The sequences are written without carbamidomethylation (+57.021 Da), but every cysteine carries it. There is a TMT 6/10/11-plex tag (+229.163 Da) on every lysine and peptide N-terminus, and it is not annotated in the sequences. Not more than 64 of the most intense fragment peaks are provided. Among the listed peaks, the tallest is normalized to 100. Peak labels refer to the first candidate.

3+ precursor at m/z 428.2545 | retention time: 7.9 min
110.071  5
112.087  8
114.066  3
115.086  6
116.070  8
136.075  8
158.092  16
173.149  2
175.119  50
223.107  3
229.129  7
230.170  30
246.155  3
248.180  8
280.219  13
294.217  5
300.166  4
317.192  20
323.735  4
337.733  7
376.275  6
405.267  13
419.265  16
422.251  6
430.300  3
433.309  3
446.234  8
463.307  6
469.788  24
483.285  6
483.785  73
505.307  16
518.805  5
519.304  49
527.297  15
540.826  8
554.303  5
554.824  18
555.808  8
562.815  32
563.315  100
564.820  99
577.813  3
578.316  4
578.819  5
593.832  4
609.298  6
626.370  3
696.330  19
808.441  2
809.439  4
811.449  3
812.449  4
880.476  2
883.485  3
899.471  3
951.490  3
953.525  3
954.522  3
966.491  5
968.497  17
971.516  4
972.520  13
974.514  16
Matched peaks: {"y1": 175.119, "y2": 246.155, "y3": 317.192, "y4": 446.234, "y5": 609.298, "y6": 696.330, "b1 2+": 294.217, "b2 2+": 337.733, "b3 2+": 419.265, "b4 2+": 483.785, "b5 2+": 519.304, "b6 2+": 554.824, "y1-NH3": 158.092, "y2-NH3": 229.129, "y3-NH3": 300.166, "p-H2O 3+": 422.251, "imm. R-NH3": 112.087, "imm. Y": 136.075, "cleaved tag": 230.170}
Peptide: KSYEAAR [99%]
PTMs: only the fixed ones; Monoisotopic mass: 1281.7447 Da; Error: -2.3 ppm; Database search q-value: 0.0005; Protein match: Polyadenylate-binding protein (CTHT_0042990, G0SAP2)

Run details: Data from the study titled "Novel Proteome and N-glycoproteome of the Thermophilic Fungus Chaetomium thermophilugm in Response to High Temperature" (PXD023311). Source organism: Thermochaetoides thermophila. Sample details: strain: CGMCC 3.17990; material: mycelium; medium: CCM medium; time: 3 days growth; temperature: 30, 50 and 55 °C mixed in one TMT set; fraction: 11. Enzymatic digestion was performed using trypsin. MS/MS on Q Exactive Plus, fragmentation by HCD.